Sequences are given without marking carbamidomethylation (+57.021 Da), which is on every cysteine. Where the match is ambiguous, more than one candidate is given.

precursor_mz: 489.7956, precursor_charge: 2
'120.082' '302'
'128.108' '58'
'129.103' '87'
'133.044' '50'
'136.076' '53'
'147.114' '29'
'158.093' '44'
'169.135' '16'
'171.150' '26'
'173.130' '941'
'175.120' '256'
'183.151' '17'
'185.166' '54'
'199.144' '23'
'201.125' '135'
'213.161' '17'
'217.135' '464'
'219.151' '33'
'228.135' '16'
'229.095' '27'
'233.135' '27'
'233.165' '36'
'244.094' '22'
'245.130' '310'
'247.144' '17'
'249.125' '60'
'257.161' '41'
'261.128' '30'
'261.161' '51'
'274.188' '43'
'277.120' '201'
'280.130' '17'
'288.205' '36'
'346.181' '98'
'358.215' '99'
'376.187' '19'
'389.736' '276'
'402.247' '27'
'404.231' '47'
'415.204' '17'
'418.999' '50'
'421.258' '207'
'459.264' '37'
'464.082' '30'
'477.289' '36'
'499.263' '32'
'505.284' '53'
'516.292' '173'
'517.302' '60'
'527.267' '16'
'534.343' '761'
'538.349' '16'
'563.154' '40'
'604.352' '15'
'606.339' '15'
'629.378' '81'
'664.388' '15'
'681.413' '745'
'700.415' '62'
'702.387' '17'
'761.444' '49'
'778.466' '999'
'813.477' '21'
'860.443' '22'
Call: TVPFLFVR
How sure: 0.99
Close rivals: none found
Calculated mass: 977.5698 Da; Share of listed intensity explained: 77%
Ion assignments: imm F = 120.082; y1-NH3 = 158.093; a2 = 173.130; y1 = 175.120; b2 = 201.125; int. PF-CO = 217.135; int. FV-CO = 219.151; int. FL-CO = 233.165; int. PF = 245.130; int. FV = 247.144; y2-NH3 = 257.161; int. FL = 261.161; y2 = 274.188; int. PFL = 358.215; y6²⁺ = 389.736; y3-NH3 = 404.231; y3 = 421.258; int. PFLF = 505.284; y4 = 534.343; int. PFLFV = 604.352; y5-NH3 = 664.388; y5 = 681.413; y6-NH3 = 761.444; y6 = 778.466

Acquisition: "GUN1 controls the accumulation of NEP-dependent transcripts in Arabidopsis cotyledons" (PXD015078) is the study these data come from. Organism: Arabidopsis thaliana. Sample conditions: strain: Col-0; genotype: wild type; material: seedlings (cotyledons); treatment: lincomycin; time: 6 days after sowing; extract: soluble protein fraction. The digestion used trypsin. The instrument used was Q Exactive.